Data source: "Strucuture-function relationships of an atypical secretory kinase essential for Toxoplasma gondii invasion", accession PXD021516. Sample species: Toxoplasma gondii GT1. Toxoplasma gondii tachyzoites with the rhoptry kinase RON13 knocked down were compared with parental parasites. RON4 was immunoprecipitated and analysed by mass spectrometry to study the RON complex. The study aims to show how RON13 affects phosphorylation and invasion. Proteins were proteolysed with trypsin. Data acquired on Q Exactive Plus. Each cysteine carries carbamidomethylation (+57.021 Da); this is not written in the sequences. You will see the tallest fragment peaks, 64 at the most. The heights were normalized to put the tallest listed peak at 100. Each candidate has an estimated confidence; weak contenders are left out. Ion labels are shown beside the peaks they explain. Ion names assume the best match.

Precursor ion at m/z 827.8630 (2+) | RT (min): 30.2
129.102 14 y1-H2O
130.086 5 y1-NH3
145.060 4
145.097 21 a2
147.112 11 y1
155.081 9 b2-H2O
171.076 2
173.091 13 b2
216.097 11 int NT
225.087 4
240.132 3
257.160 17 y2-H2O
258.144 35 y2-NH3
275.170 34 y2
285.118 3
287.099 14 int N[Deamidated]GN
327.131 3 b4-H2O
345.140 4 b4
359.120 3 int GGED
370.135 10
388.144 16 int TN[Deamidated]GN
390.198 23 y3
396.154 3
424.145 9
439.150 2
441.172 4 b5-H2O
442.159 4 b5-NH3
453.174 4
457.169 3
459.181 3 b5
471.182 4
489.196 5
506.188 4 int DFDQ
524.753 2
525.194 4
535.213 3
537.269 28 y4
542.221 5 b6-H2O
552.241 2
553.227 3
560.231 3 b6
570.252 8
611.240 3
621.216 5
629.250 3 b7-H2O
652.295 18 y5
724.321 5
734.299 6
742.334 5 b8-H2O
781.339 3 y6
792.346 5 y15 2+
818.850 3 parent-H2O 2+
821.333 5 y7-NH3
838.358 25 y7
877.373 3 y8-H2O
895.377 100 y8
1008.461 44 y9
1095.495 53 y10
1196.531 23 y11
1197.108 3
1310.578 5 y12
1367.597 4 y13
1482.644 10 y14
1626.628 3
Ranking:
- ATN[Deamidated]GNTSLGGEDFDQK: 99%
PTMs: deamidation on N3 | Elemental formula: C67H103N19O30 | Calculated mass: 1653.7118 Da | Mass error: -0.2 ppm | Share of listed intensity explained: 85% | Cleavages seen: 15 of 15 | Protein: Heat shock protein (TGGT1_251780, S7V012) | Position in protein: 320-335 | Neutral mass: 1653.711 Da | Order not fixed by the main ion series: none